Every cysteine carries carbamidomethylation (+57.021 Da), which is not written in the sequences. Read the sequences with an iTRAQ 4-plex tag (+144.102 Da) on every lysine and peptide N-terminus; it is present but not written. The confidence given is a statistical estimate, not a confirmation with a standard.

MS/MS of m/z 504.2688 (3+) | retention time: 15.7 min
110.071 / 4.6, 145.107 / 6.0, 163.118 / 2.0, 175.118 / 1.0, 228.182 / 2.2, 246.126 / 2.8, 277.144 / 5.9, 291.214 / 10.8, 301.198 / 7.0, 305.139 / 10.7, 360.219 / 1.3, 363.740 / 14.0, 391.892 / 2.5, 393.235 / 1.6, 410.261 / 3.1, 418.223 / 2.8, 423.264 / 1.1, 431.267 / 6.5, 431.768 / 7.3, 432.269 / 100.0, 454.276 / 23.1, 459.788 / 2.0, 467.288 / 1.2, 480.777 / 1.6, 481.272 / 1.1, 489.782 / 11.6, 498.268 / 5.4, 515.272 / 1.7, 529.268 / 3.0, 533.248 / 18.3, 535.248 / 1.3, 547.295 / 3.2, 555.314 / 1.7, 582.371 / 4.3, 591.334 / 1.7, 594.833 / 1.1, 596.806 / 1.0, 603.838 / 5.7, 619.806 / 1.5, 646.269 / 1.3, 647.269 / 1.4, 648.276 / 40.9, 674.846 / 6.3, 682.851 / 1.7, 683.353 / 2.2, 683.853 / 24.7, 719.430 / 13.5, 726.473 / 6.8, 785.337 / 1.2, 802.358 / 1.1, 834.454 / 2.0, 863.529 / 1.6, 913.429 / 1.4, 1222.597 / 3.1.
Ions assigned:
y1 +K 291.214
y2 +Y 454.276
y3 +K 726.473
y3²⁺ 363.740
y4 +H 863.529
y4²⁺ 432.269
y5²⁺ +D 489.782
y6²⁺ +D 547.295
y7²⁺ +L 603.838
b1 +C 305.139
b2 +L 418.223
b3 +D 533.248
b4 +D 648.276
b5 +H 785.337
b6²⁺ +K 529.268
y5-H2O²⁺ 480.777
y5-NH3²⁺ 481.272
y7-H2O²⁺ 594.833
a1 277.144
precursor-H2O³⁺ 498.268
int HK 410.261
H immonium 110.071
cleaved tag 145.107
Top candidate: CLDDHKYK
Match confidence: 99%
Mods: only the fixed ones
Chemical formula: C58[13C]9H107N16[15N]3O18S
Monoisotopic mass: 1509.7975 Da
Error: -8.6 ppm
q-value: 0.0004
Species: Homo sapiens
Precursor neutral mass: 1509.785 Da

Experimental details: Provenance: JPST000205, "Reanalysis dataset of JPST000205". The biological material was derived from Homo sapiens. Sample details: strain: HCT116; material: cells; health: colorectal cancer; itraq mix: metastatic clone (116, 117) vs non-metastatic parent clone (114, 115). Digestion enzyme: trypsin. Tandem mass spectra were obtained on LTQ Orbitrap Velos.